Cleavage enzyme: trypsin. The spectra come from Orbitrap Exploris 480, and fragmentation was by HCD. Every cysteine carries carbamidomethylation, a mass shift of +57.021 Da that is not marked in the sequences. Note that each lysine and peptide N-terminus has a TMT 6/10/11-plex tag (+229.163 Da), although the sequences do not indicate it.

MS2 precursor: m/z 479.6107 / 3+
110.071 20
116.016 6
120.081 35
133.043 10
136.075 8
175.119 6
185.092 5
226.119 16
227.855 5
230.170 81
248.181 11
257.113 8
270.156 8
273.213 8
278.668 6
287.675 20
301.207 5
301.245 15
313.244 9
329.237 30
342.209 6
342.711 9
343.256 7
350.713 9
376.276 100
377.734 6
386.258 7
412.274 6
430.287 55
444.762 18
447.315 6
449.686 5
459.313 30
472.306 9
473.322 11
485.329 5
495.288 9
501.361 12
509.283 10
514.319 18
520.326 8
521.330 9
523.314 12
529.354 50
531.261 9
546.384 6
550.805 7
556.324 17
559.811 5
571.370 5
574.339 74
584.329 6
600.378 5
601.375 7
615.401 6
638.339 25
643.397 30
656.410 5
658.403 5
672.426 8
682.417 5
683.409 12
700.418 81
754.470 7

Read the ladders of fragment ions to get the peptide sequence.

For precursor m/z 479.6107 and charge 3+: neutral mass 1435.810 Da.

Series: y; read from: C-terminus; start: water plus a proton (19.018):
y1 376.276: +357.258 = K(+229.16)
y2 523.314: +147.038 = M(+15.99)
y3 638.339: +115.025 = D
Remaining mass between the last y ion and MH+: 798.48 = unidentified residues

Series: b; read from: N-terminus; start: a proton (1.007):
b1 329.237: +328.230 = V with the terminal +229.16
b2 430.287: +101.050 = T
b3 529.354: +99.067 = V
b4 643.397: +114.043 = N
b5 700.418: +57.021 = G

Between the cleavages of b 700.418 and y 638.339, by the precursor mass: 99.07 = V

The peptide assignment is VTVNGVDM[+15.9949]K, for which the calculated mass is 1435.811 Da.

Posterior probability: 99%
Peak assignments:
- whole tag, 230.170
- a1, 301.245
- b1, 329.237
- y1, 376.276
- b2-H2O, 412.274
- b2, 430.287
- y2-CH4SO, 459.313
- a3, 501.361
- y2, 523.314
- b3, 529.354
- y3-CH4SO, 574.339
- a4, 615.401
- y3, 638.339
- b4, 643.397
- a5, 672.426
- b5, 700.418